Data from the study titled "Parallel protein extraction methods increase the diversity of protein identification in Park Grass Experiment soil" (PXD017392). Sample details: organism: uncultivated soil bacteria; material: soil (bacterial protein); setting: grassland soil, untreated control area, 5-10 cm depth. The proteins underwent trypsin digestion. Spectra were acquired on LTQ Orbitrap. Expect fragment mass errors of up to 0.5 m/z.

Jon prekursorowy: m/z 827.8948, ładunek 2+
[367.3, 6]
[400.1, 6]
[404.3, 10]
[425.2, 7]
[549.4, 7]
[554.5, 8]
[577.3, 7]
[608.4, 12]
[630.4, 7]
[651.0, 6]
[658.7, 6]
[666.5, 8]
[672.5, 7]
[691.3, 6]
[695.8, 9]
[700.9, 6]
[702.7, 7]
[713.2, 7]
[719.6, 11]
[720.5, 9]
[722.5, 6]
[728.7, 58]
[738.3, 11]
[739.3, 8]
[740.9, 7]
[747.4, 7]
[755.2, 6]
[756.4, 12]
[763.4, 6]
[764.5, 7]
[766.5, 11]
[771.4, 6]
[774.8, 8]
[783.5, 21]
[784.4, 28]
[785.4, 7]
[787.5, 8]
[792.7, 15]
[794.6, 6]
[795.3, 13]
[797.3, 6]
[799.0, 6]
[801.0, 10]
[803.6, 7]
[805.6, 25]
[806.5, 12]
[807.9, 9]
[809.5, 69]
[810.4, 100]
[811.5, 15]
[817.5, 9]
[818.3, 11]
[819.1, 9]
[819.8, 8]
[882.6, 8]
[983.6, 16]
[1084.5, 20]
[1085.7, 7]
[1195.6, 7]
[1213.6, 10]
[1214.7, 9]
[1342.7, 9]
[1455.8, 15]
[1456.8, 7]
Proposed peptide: AQLEETTSEFDKEK
Est. probability: 0.99
Competing matches: none in contention
Mods: none
Chemical formula: C70H111N17O29
Theoretical neutral mass: 1653.7734 Da
Mass error: +1.0 ppm
Explained intensity: 34%
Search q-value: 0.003
Residues the ladder does not order: F10-D11, K12-K14
Interpreted peaks: 404.3 y3+, 666.5 y5+, 795.3 y6+, 882.6 y7+, 983.6 y8+, 1084.5 y9+, 1213.6 y10+, 1342.7 y11+, 1455.8 y12+, 728.7 y12++, 792.7 y13++, 672.5 b6+, 1195.6 y10-H2O+, 719.6 y12-H2O++, 783.5 y13-H2O++, 425.2 b4-NH3+, 756.4 b7-NH3+, 1085.7 y9+ isotope, 1214.7 y10+ isotope, 1456.8 y12+ isotope